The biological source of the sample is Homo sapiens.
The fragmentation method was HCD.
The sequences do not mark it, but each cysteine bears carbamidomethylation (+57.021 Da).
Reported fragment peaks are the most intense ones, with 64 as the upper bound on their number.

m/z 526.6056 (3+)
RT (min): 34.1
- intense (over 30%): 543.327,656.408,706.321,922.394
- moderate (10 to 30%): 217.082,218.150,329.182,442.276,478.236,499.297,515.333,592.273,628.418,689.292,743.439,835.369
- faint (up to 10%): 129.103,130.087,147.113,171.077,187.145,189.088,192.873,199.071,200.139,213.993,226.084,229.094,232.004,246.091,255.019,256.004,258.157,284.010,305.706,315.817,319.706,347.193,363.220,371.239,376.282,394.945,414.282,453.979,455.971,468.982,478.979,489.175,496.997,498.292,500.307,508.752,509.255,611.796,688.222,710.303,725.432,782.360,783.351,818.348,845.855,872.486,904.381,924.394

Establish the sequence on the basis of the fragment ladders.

In neutral form, the 3+ precursor at m/z 526.6056 has a mass of 1576.795 Da.

y series (read from the C-terminus; start 19.018, water plus a proton):
y1 147.113: +128.095 = K
y2 218.150: +71.037 = A
y3 347.193: +129.043 = E
y4 478.236: +131.043 = M
y5 592.273: +114.037 = N
y6 706.321: +114.048 = N
y7 835.369: +129.048 = E
y8 922.394: +87.025 = S
Final y -> MH+: 655.41 = a gap, left open

b series from the N-terminal end, starting value H+ (1.007):
b2 258.157: +257.150 = possibly E + K, or R + T
b3 371.239: +113.082 = L/I
b4 442.276: +71.037 = A
b5 543.327: +101.051 = T
b6 656.408: +113.081 = L/I
b7 743.439: +87.031 = S
b8 872.486: +129.047 = E

What the steps support is <gap 257.150>LATLSENNMEAK; they leave the rest open. Leu and Ile weigh the same, so both are written L.

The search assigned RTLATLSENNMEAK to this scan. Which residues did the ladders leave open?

RT weighs 257.149, for the gap of 257.150.
Its calculated mass is 1576.788 Da, and the precursor gives 1576.795.

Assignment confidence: 0.99
Fragment matches:
mz,ion
147.11,y1
218.15,y2
347.19,y3
478.24,y4
592.27,y5
706.32,y6
835.37,y7
922.39,y8
258.16,b2
371.24,b3
442.28,b4
543.33,b5
656.41,b6
743.44,b7
872.49,b8
129.10,y1-H2O
130.09,y1-NH3
200.14,y2-H2O
329.18,y3-H2O
689.29,y6-NH3
818.35,y7-NH3
904.38,y8-H2O
319.71,b6-H2O++
725.43,b7-H2O
363.22,b7-H2O++
414.28,a4
515.33,a5
628.42,a6
189.09,SE-CO internal
199.07,SE-H2O internal
217.08,SE internal
229.09,NN internal
246.09,NM internal
489.18,ENNM internal